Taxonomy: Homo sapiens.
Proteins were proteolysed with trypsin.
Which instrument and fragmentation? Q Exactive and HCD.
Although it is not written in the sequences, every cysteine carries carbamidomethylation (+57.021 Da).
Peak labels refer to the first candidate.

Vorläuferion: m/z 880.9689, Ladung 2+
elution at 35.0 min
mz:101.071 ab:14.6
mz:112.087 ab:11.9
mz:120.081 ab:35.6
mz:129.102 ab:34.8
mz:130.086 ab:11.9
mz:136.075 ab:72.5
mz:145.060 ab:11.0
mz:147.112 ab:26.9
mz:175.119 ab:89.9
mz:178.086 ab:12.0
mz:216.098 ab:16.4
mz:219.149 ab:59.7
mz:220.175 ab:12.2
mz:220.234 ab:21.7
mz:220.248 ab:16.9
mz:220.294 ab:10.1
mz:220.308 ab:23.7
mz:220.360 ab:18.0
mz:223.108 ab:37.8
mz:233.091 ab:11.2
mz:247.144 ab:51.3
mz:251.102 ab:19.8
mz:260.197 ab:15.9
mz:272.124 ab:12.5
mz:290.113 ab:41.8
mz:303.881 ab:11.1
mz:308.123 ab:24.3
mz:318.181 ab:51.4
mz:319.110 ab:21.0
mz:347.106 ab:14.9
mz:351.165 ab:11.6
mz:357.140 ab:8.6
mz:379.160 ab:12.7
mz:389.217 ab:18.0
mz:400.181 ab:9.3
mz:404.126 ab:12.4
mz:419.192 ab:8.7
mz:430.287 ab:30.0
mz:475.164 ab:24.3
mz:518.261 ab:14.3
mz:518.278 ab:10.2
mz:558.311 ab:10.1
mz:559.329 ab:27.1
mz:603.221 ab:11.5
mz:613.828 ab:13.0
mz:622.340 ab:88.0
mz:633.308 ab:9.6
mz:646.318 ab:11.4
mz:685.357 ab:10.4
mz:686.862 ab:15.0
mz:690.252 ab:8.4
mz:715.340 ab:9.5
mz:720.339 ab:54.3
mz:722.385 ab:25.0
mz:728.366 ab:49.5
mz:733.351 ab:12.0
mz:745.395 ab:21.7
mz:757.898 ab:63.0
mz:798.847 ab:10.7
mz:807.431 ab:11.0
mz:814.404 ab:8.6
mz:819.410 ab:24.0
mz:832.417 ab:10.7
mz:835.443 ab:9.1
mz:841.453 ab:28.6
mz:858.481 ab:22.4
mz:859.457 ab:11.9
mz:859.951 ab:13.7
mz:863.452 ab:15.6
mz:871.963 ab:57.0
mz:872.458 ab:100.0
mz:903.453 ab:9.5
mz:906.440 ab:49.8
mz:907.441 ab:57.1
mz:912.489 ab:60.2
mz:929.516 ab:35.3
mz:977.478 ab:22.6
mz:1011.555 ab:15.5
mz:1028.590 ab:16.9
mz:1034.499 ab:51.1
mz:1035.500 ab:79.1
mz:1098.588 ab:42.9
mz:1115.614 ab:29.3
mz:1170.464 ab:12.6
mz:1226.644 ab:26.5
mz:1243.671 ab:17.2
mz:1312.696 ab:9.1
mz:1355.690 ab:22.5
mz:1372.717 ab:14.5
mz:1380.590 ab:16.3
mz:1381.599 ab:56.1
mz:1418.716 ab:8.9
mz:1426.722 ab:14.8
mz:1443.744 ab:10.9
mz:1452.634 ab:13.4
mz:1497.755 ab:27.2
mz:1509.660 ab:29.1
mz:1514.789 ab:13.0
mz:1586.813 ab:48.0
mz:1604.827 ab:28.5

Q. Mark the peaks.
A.
872.46,precursor-NH3²⁺
175.12,y1
622.34,y11²⁺
757.90,y14²⁺
912.49,y8-NH3
219.15,a2
871.96,precursor-H2O²⁺
318.18,b3
247.14,b2
728.37,y6-NH3
1586.81,b15
1098.59,y10-NH3
120.08,imm F
929.52,y8
430.29,y3
1115.61,y10
841.45,y7-NH3
1497.76,y14-NH3
559.33,y4
1226.64,y11-NH3
722.39,y13²⁺
1355.69,y12-NH3
858.48,y7
745.40,y6
389.22,b4
1243.67,y11
1028.59,y9
216.10,internal QS
1011.56,y9-NH3
686.86,y12²⁺
1426.72,y13-NH3
101.07,imm Q
1372.72,y12
518.26,b5
1514.79,y14
613.83,y11-NH3²⁺
272.12,internal AAE
733.35,b7
112.09,imm R-NH3
646.32,b6
807.43,y15²⁺
1443.74,y13
832.42,b8
558.31,y10²⁺
903.45,b9
715.34,b7-H2O
400.18,internal AAEQ
814.40,b8-H2O

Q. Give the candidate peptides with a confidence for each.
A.
1) FVAAEQSVALGEEVRR: secure, 99%

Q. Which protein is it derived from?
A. Heat shock 70 kDa protein 12B (HSPA12B, Q96MM6), residues 577 to 592.